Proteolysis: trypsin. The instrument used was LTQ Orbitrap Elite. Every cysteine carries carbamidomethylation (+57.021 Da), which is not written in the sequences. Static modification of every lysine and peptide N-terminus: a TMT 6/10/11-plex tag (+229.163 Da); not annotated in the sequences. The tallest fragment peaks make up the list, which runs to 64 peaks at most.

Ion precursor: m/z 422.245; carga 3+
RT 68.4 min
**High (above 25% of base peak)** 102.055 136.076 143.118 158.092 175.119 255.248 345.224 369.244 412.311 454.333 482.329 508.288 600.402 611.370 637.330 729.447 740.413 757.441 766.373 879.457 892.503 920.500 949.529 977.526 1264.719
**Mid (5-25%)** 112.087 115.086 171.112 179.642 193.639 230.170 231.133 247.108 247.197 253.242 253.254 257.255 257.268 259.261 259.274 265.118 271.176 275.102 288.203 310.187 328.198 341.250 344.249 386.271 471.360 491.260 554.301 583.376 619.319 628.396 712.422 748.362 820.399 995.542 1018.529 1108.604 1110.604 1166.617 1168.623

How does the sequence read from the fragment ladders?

The precursor sits at m/z 422.245 with charge 3+, so the neutral mass is 1263.713 Da.

y series | from C-terminus | start H2O + H+ (19.018):
y1 175.119: +156.101 = R
y2 288.203: +113.084 = L/I
y3 345.224: +57.021 = G
y4 508.288: +163.064 = Y
y5 637.330: +129.042 = E
y6 766.373: +129.043 = E
y7 879.457: +113.084 = L/I
Subtracting the last y ion from MH+: 385.26 = R with the terminal +229.16

Beginning at a proton (1.007), read the b ions from the N-terminus:
b1 386.271: +385.264 = R with the terminal +229.16
b3 628.396: +242.125 = maybe E + L/I; order not shown
b4 757.441: +129.045 = E
b5 920.500: +163.059 = Y
b6 977.526: +57.026 = G
From the final b ion to the full peptide (MH+, water subtracted): 269.18 = maybe L/I + R; order not shown

Answer: the peptide is RIEEYGIR, with calculated mass 1263.714 Da. Telling L from I takes more than these masses.

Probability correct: 99%
Marked peaks: immonium E at 102.06, immonium R-NH3 at 112.09, immonium Y at 136.08, int. GI-CO at 143.12, y1-NH3 at 158.09, int. GI at 171.11, y1 at 175.12, b1²⁺ at 193.64, cleaved tag at 230.17, y2-NH3 at 271.18, y2 at 288.20, y3-NH3 at 328.20, y3 at 345.22, b1 at 386.27, a2 at 471.36, b2-NH3 at 482.33, y4-NH3 at 491.26, y4 at 508.29, a3 at 600.40, b3-NH3 at 611.37, y5-H2O at 619.32, b3 at 628.40, y5 at 637.33, a4 at 729.45, b4-NH3 at 740.41, y6-H2O at 748.36, b4 at 757.44, y6 at 766.37, y7 at 879.46, a5 at 892.50, b5 at 920.50, a6 at 949.53, b6 at 977.53, precursor at 1264.72